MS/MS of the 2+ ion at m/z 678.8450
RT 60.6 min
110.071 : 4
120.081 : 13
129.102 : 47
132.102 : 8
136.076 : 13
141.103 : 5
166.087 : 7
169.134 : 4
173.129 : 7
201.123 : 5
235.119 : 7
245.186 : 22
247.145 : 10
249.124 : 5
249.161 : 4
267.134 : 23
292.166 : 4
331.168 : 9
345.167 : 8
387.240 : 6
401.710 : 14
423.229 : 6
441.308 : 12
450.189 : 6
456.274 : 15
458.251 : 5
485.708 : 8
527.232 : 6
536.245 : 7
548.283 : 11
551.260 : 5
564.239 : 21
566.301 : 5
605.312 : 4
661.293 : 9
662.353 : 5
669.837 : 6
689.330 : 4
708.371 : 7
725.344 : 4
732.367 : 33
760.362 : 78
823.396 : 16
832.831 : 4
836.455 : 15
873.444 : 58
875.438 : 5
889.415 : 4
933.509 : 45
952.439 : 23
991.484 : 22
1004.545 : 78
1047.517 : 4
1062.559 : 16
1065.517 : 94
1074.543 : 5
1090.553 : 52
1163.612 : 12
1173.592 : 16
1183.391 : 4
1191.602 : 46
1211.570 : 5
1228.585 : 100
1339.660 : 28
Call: KYLEDRGEVTF 99%
Modified residues: none | Chemical formula: C61H93N15O20 | Theoretical neutral mass: 1355.6721 Da | Mass error: +2.4 ppm | Matched intensity: 44% | Protein: Beta-adrenergic receptor kinase 1 (GRK2, P25098) | Organism: Homo sapiens | Precursor neutral mass: 1355.675 Da
Fragment ions: y10 = 1228.585, y9 = 1065.517, b9 = 1090.553, b10 = 1191.602, y2 = 267.134, y8 = 952.439, b8 = 991.484, y7 = 823.396, b10-H2O = 1173.592, a9 = 1062.559, immonium Y = 136.076, immonium F = 120.081, a10 = 1163.612, y1 = 166.087, y6 = 708.371, int. VT-CO = 173.129, b3-H2O = 387.240, p-H2O(2+) = 669.837, y2-H2O = 249.124, y10-NH3 = 1211.570, int. VT = 201.123, y9-H2O = 1047.517, b2 = 292.166

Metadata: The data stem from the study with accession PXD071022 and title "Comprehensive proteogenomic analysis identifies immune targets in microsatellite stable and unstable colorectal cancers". Biological source: Homo sapiens. Experimental condition: material: primary tumor tissue (large intestine); clinical group: colorectal adenocarcinoma; extract: HLA class I peptides (W6/32 immunoprecipitation). Prep note: protease digestion skipped. Note that the instrument was Orbitrap Ascend.